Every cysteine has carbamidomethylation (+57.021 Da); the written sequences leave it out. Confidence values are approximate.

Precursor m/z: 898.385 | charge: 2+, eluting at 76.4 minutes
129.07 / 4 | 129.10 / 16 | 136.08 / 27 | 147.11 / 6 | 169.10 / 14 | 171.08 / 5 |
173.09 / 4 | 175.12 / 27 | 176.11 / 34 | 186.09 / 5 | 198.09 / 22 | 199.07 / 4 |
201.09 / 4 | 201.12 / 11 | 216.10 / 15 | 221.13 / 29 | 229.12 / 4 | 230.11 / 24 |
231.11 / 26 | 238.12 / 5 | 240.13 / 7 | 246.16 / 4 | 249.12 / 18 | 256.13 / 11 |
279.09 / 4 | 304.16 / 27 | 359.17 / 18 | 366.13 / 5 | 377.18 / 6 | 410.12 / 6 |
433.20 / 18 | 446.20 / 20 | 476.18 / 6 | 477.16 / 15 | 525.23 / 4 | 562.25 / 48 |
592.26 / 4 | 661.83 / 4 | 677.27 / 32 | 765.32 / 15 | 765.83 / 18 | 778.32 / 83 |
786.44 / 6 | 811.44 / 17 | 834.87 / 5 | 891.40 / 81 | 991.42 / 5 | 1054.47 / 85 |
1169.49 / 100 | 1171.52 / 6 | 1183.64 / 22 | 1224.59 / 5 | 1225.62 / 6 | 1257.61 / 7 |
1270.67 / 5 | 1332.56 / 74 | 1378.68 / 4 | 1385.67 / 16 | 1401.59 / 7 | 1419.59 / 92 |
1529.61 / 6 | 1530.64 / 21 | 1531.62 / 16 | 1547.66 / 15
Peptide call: FTQSYDYLTDEEER (prob. 99%)
Modifications: none
Theoretical neutral mass: 1794.7584 Da
Explained intensity: 73%
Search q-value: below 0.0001
Source protein: RUN domain-containing protein 3A (Rundc3a, O08576)
Neutral mass: 1794.755 Da
Peak annotations: 1169.49 y9, 1419.59 y11, 1054.47 y8, 778.32 y6, 891.40 y7, 1332.56 y10, 562.25 y4, 677.27 y5, 221.13 a2, 175.12 y1, 304.16 y2, 136.08 immonium Y, 231.11 b2-H2O, 230.11 int(TQ), 198.09 int(QS-H2O), 446.20 y7²⁺, 765.83 y12-H2O²⁺+i, 359.17 b3-H2O, 433.20 y3, 249.12 b2, 1547.66 y12, 216.10 int(QS), 765.32 y12-H2O²⁺, 377.18 b3, 366.13 int(SYD)

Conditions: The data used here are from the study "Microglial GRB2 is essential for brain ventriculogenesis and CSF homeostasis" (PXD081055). The sample was taken from Mus musculus. Sample conditions: material: whole brain; genotype: wild type (Grb2 fl/fl control). Proteolytic enzyme: trypsin. Fragment spectra were generated by HCD and measured on Q Exactive Plus.